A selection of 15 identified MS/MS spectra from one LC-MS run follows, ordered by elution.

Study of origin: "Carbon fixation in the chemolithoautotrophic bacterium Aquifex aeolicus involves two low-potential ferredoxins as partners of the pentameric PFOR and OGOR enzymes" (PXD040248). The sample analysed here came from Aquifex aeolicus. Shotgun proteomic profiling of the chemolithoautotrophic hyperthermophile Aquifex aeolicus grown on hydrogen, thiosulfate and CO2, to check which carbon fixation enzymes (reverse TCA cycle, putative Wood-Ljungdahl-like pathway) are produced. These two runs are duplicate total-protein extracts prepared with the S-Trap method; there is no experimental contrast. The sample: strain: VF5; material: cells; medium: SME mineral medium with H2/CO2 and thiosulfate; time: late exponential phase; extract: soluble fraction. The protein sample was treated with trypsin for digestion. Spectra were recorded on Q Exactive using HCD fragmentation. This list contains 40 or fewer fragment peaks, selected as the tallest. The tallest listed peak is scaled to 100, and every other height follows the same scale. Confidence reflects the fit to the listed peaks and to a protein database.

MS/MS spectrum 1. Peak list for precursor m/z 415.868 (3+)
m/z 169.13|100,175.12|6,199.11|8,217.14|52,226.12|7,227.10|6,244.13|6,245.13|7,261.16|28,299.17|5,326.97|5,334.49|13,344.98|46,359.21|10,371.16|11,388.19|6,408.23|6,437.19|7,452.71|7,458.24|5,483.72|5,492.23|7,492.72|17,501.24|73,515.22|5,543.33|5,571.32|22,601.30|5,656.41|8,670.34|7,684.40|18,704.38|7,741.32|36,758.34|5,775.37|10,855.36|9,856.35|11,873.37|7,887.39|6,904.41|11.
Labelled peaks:
  261.16 y2
  775.37 y6
  388.19 y6++
  904.41 y7
  452.71 y7++
  501.24 y8++
  334.49 y8+++
  245.13 b2
  244.13 y2-NH3
  758.34 y6-NH3
  887.39 y7-NH3
  492.23 y8-H2O++
  492.72 y8-NH3++
  217.14 a2
  515.22 int. DRQD
  741.32 int. PEDRQD
Peptide call: LMPEDRQDNK - 90%
PTMs: none

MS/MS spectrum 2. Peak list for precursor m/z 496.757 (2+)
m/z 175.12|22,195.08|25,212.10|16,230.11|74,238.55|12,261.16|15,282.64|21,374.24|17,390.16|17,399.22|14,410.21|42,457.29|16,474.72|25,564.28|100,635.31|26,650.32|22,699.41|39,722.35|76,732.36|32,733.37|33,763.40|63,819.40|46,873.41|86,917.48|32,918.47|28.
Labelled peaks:
  261.16 y2
  374.24 y3
  650.32 y5
  763.40 y6
  230.11 b2
  732.36 b6
  699.41 y6-CH4SO
  212.10 b2-H2O
Peptide call: TQIEM[Oxidation]LNK - 99%
PTMs: oxidation on M5

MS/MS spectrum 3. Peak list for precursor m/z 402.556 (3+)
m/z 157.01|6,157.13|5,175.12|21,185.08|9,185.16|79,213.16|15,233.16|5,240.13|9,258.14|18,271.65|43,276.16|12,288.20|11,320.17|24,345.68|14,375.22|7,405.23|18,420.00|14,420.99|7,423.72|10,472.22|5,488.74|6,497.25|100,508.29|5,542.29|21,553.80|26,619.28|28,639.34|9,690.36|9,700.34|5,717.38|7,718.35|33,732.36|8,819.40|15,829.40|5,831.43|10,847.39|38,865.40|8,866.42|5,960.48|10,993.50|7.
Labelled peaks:
  276.16 y2
  375.22 y3
  423.72 y7++
  993.50 y8
  497.25 y8++
  553.80 y9++
  213.16 b2
  831.43 b7
  258.14 y2-H2O
  829.40 y7-NH3
  488.74 y8-NH3++
  185.16 a2
  472.22 int. GREE
Peptide call: VIFGREEVEK - 99%
PTMs: none

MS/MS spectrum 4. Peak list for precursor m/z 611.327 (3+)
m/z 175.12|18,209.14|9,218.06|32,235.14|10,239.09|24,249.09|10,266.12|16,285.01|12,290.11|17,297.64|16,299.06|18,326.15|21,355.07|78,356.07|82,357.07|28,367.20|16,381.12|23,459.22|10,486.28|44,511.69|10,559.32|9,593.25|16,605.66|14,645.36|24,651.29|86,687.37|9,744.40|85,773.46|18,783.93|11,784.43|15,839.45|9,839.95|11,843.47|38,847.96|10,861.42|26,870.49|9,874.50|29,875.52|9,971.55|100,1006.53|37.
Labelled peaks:
  175.12 y1
  645.36 y5
  773.46 y6
  874.50 y7
  971.55 y8
  486.28 y8++
  783.93 y14++
  847.96 y15++
  266.12 b2
  297.64 b5++
  651.29 b6
  326.15 b6++
  861.42 b8
  839.45 y15-NH3++
  249.09 b2-NH3
  784.43 y14++ 13C
  839.95 y15-NH3++ 13C
Peptide call: HQEQAGPLPTKEEIVR - 99%
PTMs: none
Probable co-eluting peptide: GC[Carbamidomethyl]YVGQEAIAR (2+), giving b2 218.06, b3 381.12, y5 559.32, y7 744.40, y8 843.47, y9 1006.53

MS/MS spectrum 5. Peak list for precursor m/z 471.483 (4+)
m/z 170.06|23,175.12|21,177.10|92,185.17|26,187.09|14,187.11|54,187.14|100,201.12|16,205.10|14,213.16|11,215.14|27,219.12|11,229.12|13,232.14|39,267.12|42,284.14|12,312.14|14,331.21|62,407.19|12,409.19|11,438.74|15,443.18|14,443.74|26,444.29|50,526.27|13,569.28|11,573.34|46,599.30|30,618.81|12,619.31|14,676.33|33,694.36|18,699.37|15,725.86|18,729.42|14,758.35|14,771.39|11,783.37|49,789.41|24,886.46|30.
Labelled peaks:
  407.19 y3
  758.35 y6
  886.46 y7
  569.28 y9++
  618.81 y10++
  676.33 y11++
  725.86 y12++
  783.37 y13++
  205.10 b2
  187.09 b2-H2O
  177.10 a2
  619.31 y10++ 13C
Peptide call: GFIDVDVNHKHVDMEK - 99%
PTMs: none

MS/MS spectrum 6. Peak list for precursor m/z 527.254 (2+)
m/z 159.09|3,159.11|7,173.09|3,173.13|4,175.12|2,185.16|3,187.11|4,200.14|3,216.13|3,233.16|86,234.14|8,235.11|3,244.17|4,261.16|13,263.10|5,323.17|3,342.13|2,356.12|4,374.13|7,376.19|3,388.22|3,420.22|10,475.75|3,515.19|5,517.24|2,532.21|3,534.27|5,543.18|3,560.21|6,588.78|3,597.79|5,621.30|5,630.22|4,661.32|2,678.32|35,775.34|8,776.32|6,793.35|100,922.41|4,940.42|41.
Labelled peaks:
  234.14 y2
  420.22 y3
  534.27 y4
  621.30 y5
  678.32 y6
  793.35 y7
  940.42 y8
  261.16 b2
  376.19 b3
  216.13 y2-H2O
  517.24 y4-NH3
  775.34 y7-H2O
  776.32 y7-NH3
  922.41 y8-H2O
  233.16 a2
  235.11 int. FD-CO
  263.10 int. FD
  374.13 int. DGSN
  159.09 immonium W
Peptide call: LFDGSNWSK - 99%
PTMs: none

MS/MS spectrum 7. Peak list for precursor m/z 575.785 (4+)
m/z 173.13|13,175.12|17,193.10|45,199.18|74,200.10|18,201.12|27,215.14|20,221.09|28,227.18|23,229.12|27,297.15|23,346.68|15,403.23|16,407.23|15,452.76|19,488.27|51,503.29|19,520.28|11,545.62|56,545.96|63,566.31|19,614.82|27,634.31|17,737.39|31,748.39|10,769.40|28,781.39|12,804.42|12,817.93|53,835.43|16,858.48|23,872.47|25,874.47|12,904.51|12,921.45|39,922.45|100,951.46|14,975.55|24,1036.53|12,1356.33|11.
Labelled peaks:
  175.12 y1
  503.29 y4
  737.39 y6
  297.15 b5++
  346.68 b6++
  403.23 b7++
  904.51 b8
  452.76 b8++
  975.55 b9
  488.27 b9++
Peptide call: RQGHNVIVAPC[Carbamidomethyl]NGC[Carbamidomethyl]SFSLQR - 90%
PTMs: carbamidomethylation on C11 and carbamidomethylation on C14

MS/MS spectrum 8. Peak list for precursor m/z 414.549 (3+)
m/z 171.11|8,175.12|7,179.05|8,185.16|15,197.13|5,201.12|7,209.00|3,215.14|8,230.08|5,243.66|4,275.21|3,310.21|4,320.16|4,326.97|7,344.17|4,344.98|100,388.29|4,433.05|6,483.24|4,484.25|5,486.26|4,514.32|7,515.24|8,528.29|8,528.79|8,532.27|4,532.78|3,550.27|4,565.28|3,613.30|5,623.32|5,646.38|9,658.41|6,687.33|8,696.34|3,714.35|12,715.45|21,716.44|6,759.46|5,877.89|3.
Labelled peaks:
  175.12 y1
  550.27 y4
  687.33 y5
  344.17 y5++
  515.24 y8++
  623.32 y5-CH4SO
  483.24 y8-CH4SO++
  185.16 a2
Peptide call: LVDNLHDM[Oxidation]LR - 90%
PTMs: oxidation on M8

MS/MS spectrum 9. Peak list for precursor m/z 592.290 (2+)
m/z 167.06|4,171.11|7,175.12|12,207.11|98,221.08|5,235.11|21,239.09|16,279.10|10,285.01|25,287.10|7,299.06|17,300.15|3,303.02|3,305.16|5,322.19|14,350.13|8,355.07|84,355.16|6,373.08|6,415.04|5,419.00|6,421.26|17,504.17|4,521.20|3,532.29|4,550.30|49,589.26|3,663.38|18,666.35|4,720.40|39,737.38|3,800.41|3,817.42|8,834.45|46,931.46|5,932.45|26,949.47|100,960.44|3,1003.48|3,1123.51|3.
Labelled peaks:
  175.12 y1
  322.19 y2
  421.26 y3
  550.30 y4
  663.38 y5
  720.40 y6
  834.45 y7
  949.47 y8
  235.11 b2
  350.13 b3
  521.20 b5
  305.16 y2-NH3
  532.29 y4-H2O
  817.42 y7-NH3
  931.46 y8-H2O
  932.45 y8-NH3
  504.17 b5-NH3
  207.11 a2
  171.11 int. GI
  279.10 int. YD
  287.10 int. DNG
  300.15 int. GIE
Peptide call: AYDNGIEVFR - 99%
PTMs: none

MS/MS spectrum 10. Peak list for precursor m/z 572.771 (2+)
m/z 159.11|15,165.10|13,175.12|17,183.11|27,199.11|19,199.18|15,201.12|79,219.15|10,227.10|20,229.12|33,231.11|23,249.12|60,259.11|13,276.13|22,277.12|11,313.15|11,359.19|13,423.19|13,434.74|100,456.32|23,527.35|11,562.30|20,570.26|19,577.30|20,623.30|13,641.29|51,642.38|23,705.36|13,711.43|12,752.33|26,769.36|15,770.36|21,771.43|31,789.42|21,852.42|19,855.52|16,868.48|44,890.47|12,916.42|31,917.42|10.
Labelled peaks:
  423.19 y3
  570.26 y4
  641.29 y5
  916.42 y7
  229.12 b2
  359.19 y3-CH4SO
  277.12 y4-NH3++
  577.30 y5-CH4SO
  705.36 y6-CH4SO
  752.33 y6-NH3
  852.42 y7-CH4SO
  201.12 a2
Peptide call: EVFQAFM[Oxidation]EK - 99%
PTMs: oxidation on M7
Probable co-eluting peptide: EFPEDAPLVK (2+), giving y4 456.32, y6 642.38, y7 771.43, y8 868.48

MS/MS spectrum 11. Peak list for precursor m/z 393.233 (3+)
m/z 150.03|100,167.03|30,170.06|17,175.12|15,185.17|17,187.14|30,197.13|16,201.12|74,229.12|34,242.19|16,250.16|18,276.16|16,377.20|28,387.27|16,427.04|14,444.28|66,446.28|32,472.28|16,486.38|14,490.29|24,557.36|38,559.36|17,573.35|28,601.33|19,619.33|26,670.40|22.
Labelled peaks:
  276.16 y2
  377.20 y3
  490.29 y4
  619.33 y5
  242.19 b2
  446.28 b4
  559.36 b5
  472.28 y4-H2O
  670.40 b6-H2O
Peptide call: KLFGLELTEK - 99%
PTMs: none

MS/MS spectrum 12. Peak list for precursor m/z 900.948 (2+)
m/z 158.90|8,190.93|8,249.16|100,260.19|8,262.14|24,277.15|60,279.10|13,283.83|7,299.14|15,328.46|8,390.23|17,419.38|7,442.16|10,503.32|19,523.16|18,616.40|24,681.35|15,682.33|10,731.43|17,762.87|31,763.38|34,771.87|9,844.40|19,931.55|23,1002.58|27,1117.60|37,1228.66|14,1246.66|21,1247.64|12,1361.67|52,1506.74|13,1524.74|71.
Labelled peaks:
  262.14 y2
  390.23 y3
  503.32 y4
  616.40 y5
  731.43 y6
  931.55 y8
  1002.58 y9
  1117.60 y10
  1246.66 y11
  1361.67 y12
  681.35 y12++
  1524.74 y13
  762.87 y13++
  844.40 y14++
  277.15 b2
  1506.74 y13-H2O
  249.16 a2
  279.10 int. YD
  523.16 int. YDED
  763.38 y13++ 13C
Peptide call: IYYDEDASLDILKDK - 99%
PTMs: none

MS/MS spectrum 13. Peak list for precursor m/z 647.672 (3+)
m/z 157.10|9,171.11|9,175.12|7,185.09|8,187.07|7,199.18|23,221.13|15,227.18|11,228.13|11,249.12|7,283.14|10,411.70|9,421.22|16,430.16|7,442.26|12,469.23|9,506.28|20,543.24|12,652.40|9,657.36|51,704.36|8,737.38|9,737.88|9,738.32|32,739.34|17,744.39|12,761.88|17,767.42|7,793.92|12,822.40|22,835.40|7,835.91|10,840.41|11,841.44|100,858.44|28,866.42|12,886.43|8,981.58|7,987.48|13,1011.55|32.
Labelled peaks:
  657.36 y6
  744.39 y7
  841.44 y8
  421.22 y8++
  228.13 b2
  543.24 b5
  840.41 b8
  987.48 b9
  822.40 b8-H2O
  283.14 int. PGQ
  430.16 int. NAED
Peptide call: INAEDPVTFIPSPGQVEK - 90%
PTMs: none

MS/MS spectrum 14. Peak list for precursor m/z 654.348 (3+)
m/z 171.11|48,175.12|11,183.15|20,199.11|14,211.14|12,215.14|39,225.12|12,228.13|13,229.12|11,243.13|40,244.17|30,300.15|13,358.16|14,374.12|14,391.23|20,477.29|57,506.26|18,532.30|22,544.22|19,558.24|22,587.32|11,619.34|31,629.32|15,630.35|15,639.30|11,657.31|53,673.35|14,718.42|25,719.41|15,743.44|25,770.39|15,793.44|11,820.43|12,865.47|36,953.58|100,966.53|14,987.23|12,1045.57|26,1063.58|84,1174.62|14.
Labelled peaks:
  244.17 y2
  391.23 y3
  506.26 y4
  619.34 y5
  718.42 y6
  865.47 y7
  966.53 y8
  1063.58 y9
  532.30 y9++
  171.11 b2
  300.15 b3
  544.22 b5
  657.31 b6
  770.39 b7
  1045.57 y9-H2O
  1174.62 y10-NH3
  587.32 y10-H2O++
  639.30 b6-H2O
  629.32 a6
  199.11 int. PT
  229.12 int. DL
  358.16 int. EDL
  374.12 int. EED
  673.35 int. PTFVID
Peptide call: VAEEDLIQPTFVIDFPK - 99%
PTMs: none

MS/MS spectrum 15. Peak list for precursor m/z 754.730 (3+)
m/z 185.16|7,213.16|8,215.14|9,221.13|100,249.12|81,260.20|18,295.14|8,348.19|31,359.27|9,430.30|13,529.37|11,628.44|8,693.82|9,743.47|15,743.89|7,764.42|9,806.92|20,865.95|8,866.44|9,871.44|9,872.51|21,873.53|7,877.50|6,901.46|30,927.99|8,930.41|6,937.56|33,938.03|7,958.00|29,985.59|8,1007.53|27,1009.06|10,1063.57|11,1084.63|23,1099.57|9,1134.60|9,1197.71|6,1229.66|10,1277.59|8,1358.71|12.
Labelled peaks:
  260.20 y2
  359.27 y3
  430.30 y4
  529.37 y5
  628.44 y6
  743.47 y7
  872.51 y8
  985.59 y9
  1229.66 y11
  1358.71 y12
  865.95 y15++
  901.46 y16++
  958.00 y17++
  1007.53 y18++
  249.12 b2
  348.19 b3
  1277.59 b11
  221.13 a2
  185.16 int. VL-CO
  213.16 int. VL
  866.44 y15++ 13C
Peptide call: TFVLADEKEDELEDVVAVLK - 99%
PTMs: none